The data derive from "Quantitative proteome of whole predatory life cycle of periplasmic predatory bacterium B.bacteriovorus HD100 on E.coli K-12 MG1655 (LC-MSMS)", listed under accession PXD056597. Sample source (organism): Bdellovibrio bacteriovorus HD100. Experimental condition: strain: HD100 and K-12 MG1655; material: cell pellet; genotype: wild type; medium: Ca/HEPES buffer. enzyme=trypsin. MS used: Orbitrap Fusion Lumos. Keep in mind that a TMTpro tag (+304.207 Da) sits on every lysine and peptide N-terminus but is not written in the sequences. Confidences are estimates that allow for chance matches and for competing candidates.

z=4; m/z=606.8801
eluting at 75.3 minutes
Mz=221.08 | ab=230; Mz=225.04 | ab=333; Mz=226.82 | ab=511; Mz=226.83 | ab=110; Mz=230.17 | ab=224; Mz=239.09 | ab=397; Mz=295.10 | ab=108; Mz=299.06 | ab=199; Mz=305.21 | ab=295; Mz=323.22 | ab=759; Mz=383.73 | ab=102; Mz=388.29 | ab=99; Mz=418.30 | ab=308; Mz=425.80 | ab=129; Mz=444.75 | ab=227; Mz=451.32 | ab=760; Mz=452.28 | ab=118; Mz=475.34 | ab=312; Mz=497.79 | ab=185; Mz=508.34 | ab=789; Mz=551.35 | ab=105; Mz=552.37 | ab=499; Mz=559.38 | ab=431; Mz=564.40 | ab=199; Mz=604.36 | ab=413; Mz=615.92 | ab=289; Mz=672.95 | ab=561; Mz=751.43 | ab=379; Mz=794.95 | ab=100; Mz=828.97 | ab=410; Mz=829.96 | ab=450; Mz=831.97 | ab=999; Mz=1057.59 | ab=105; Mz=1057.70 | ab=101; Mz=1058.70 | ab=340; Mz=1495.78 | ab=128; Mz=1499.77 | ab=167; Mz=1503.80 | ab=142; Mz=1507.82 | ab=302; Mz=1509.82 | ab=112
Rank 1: LKVPAININDSVTK
ID confidence: near certain
Modified residues: only the fixed ones
Monoisotopic mass: 2423.4933 Da
Precursor error: -0.8 ppm
Explained intensity: 29%
Matched peaks: 305.21 is tag ion; 418.30 is b1; 425.80 is b2²⁺; 451.32 is y1; 475.34 is b3²⁺; 552.37 is y2; 559.38 is b5²⁺; 615.92 is b6²⁺; 672.95 is b7²⁺